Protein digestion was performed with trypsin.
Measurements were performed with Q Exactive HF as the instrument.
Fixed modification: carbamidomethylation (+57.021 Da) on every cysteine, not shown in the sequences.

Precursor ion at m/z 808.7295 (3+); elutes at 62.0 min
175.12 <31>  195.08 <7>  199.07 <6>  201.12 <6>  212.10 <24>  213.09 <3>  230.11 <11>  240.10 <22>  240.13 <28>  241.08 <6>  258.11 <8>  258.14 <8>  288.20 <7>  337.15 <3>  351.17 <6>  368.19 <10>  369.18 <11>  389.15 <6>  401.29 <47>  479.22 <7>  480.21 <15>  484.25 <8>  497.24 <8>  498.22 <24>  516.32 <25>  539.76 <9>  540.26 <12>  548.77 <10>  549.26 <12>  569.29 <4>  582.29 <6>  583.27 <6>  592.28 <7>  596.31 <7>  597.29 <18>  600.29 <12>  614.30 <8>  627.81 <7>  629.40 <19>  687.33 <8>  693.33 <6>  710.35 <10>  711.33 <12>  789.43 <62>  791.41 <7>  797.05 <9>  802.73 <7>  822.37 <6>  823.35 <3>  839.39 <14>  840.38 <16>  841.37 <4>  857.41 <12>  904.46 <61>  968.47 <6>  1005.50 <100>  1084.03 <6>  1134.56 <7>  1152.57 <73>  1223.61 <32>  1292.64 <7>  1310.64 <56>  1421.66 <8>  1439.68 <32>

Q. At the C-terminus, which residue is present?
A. R, that is, arginine.

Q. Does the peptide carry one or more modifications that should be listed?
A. No.

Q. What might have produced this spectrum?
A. QEKEVNEKESAFTDCLDLLR
Estimated confidence: near certain, 99%
Next best: none in contention

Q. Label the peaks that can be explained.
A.
y_1	175.12
y_2	288.20
y_3	401.29
y_4	516.32
y_5	629.40
y_6	789.43
y_7	904.46
y_8	1005.50
y_9	1152.57
y_10	1223.61
y_11	1310.64
y_12	1439.68
y_18^2	1084.03
b_2	258.11
b_7	857.41
y_9-H2O	1134.56
y_11-H2O	1292.64
y_12-H2O	1421.66
b_2-H2O	240.10
b_2-NH3	241.08
b_3-H2O	368.19
b_3-NH3	369.18
b_4-H2O	497.24
b_4-NH3	498.22
b_5-H2O	596.31
b_5-NH3	597.29
b_6-NH3	711.33
b_7-H2O	839.39
b_7-NH3	840.38
b_8-NH3	968.47
b_8-H2O^2	484.25
b_9-H2O^2	548.77
b_9-NH3^2	549.26
b_10-H2O^2	592.28
b_11-H2O^2	627.81
a_2	230.11
prec-H2O^3	802.73
internal-EK-H2O	240.13
internal-EK	258.14
internal-DCL	389.15

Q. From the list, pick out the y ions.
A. y1, y2, y3, y4, y5, y6, y7, y8, y9, y10, y11, y12 and y18.

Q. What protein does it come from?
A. Fibrinogen C-terminal domain-containing protein (DPMN_008971, A0A9D4RXT6), residues 135 to 154.